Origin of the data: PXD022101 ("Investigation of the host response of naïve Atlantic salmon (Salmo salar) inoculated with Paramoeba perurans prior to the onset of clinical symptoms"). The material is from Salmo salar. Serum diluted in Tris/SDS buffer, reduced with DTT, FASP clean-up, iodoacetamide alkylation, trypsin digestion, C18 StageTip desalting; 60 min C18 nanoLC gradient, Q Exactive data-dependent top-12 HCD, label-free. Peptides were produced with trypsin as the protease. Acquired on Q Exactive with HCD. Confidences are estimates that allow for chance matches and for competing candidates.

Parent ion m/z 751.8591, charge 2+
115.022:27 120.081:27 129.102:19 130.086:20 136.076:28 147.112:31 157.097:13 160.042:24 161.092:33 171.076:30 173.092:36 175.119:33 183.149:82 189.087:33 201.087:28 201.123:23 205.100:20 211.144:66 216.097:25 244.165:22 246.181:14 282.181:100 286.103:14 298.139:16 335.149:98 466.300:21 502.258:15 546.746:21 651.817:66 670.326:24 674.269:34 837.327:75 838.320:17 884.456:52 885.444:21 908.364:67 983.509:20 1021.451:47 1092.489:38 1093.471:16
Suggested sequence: AEPLALAYSHDC[Carbamidomethyl]R (very strong)
Elemental formula: C64H99N19O21S
Error: +3.5 ppm
Share of listed intensity explained: 61%
From protein: Apolipoprotein B-100 (apoba, A0A1S3SQ44)
Taxon: Salmo salar
Annotated peaks: 175.12 is y1 | 335.15 is y2 | 674.27 is y5 | 837.33 is y6 | 908.36 is y7 | 1021.45 is y8 | 1092.49 is y9 | 546.75 is y9++ | 651.82 is y11++ | 201.09 is b2 | 298.14 is b3 | 173.09 is a2 | 183.15 is int(PL-CO) | 211.14 is int(PL) | 282.18 is int(PLA) | 466.30 is int(PLALA) | 136.08 is Imm-Y